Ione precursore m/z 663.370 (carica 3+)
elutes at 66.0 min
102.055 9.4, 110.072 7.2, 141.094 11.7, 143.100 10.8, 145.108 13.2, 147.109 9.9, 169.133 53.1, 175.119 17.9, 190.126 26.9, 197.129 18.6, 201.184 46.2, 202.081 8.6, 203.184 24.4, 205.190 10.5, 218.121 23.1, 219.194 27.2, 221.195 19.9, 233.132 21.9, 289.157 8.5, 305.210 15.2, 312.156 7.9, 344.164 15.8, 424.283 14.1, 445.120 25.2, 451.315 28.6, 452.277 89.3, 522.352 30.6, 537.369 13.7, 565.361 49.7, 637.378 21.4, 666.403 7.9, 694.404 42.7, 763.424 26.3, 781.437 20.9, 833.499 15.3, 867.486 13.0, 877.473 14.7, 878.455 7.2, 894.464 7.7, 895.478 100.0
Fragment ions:
| m/z | ion |
|---|---|
| 102.055 | Imm-E |
| 169.133 | int PV-CO |
| 197.129 | int PV |
| 202.081 | int SN |
| 305.210 | cleaved tag |
| 344.164 | int PVM(ox) |
| 424.283 | a1 |
| 451.315 | y1 |
| 452.277 | b1 |
| 522.352 | y2 |
| 537.369 | a2 |
| 565.361 | b2 |
| 637.378 | y3 |
| 666.403 | a3 |
| 694.404 | b3 |
| 763.424 | b4-H2O |
| 781.437 | b4 |
| 833.499 | y5-CH4SO |
| 867.486 | a5 |
| 877.473 | b5-H2O |
| 878.455 | b5-NH3 |
| 895.478 | b5 |
ID: (itraq8)-FLESNPVM(ox)IDAK(itraq8)
Posterior probability: 0.99
PTMs: an iTRAQ 8-plex tag on the N-terminus, oxidation on M8 and an iTRAQ 8-plex tag on K12
Theoretical neutral mass: 1987.0910 Da
Explained intensity: 66%
Bond coverage: 8 of 11
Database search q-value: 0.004
Protein: DNA (cytosine-5)-methyltransferase 3A (Dnmt3a, Q1LZ53)
Stretches of unproven order: P6-I9

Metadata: The sample derives from Rattus rattus. The sample: material: INS-1E insulinoma cells; strain: INS-1E. Digestion enzyme: trypsin. Setup: LTQ Orbitrap Velos, HCD.